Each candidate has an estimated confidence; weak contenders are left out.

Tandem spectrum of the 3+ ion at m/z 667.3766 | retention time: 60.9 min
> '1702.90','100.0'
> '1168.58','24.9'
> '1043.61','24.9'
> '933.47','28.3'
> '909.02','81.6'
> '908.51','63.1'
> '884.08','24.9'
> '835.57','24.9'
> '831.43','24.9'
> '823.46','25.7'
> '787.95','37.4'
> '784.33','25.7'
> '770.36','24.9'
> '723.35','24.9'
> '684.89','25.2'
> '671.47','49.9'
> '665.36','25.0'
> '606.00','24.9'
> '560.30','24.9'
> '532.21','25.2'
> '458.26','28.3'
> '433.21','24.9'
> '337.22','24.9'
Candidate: IAIGAASIMEKEDIGQIIK (probable)
Error: +2.8 ppm
Bond coverage: 5 of 18
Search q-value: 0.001
Order not shown by the fragments: I1-A2, A5-E10, E12-K19
Labelled peaks: {"458.26": "y8++", "823.46": "y15++", "908.51": "y17++", "909.02": "y17++ M+1", "1043.61": "y9", "1702.90": "y16"}

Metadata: The digestion used trypsin.